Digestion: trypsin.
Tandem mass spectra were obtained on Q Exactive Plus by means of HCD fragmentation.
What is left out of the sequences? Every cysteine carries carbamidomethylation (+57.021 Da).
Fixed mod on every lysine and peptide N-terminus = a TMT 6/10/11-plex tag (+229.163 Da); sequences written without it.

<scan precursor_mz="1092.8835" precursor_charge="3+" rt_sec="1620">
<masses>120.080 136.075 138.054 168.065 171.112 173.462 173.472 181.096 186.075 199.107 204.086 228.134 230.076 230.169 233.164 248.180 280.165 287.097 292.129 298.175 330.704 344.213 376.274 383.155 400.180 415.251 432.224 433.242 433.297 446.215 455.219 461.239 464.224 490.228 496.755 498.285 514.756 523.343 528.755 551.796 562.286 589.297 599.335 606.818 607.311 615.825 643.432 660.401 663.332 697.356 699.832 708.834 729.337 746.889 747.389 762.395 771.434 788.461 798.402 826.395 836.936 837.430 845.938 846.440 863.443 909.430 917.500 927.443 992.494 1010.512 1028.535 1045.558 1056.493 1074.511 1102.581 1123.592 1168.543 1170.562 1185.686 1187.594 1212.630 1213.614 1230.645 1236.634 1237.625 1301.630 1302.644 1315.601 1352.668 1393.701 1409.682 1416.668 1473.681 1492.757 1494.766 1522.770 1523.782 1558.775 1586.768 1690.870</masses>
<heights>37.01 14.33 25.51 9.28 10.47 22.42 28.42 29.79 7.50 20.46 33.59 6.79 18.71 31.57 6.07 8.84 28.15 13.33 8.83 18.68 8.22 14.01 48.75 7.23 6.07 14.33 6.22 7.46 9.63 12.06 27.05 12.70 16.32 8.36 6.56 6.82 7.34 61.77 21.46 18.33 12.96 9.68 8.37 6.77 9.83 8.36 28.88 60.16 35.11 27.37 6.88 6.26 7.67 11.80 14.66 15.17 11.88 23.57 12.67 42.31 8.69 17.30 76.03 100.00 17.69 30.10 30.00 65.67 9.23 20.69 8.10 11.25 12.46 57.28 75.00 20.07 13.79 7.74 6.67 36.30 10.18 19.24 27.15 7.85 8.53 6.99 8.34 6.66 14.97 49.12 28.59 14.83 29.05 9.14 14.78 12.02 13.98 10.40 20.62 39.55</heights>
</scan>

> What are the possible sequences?
1. NAM(ox)TYTFLNDGIPTVYQGQEQHFK [99%]

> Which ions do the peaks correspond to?
immonium F	120.080
immonium Y	136.075
GI internal	171.112
PT-H2O internal	181.096
PT internal	199.107
LN internal	228.134
ND internal	230.076
cleaved tag	230.169
PTV-H2O internal	280.165
NDG internal	287.097
YQ internal	292.129
PTV internal	298.175
y3++	330.704
b1	344.213
y1	376.274
LNDG internal	400.180
b2	415.251
PTVY internal	461.239
FLND internal	490.228
b3-CH4SO	498.285
y2	523.343
y7++	551.796
b3	562.286
PTVYQ internal	589.297
b4-CH4SO	599.335
y8-H2O++	606.818
y8-NH3++	607.311
y8++	615.825
y3	660.401
b4	663.332
y9++	697.356
y10++	746.889
y10++ 13C	747.389
b5-CH4SO	762.395
y4-NH3	771.434
y4	788.461
a5	798.402
b5	826.395
y12-H2O++	836.936
y12-NH3++	837.430
y12++	845.938
y12++ 13C	846.440
b6-CH4SO	863.443
b6-H2O	909.430
y5	917.500
b6	927.443
b7-CH4SO	1010.512
y6-NH3	1028.535
y6	1045.558
b7-H2O	1056.493
b7	1074.511
y7	1102.581
b8-CH4SO	1123.592
b8-NH3	1170.562
b8	1187.594
y8-H2O	1212.630
y8-NH3	1213.614
y8	1230.645
b9	1301.630
b9 13C	1302.644
b10-CH4SO	1352.668
y9	1393.701
b11-CH4SO	1409.682
b10	1416.668
b11	1473.681
y10	1492.757
b12-CH4SO	1522.770
b12-CH4SO 13C	1523.782
a12	1558.775
b12	1586.768
y12	1690.870

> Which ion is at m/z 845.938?
m/z: 845.938 | Ion: y12++ | Description: the last 12 residues (PTVYQGQEQHFK), charge 2+

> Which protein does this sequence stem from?
alpha-amylase (CTHT_0020660, G0S3D9, Chaetomium thermophilum), residues 336 to 359.

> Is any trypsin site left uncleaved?
Zero.

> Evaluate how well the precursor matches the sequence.
The expected m/z is 1092.8848, making the error -1.2 ppm.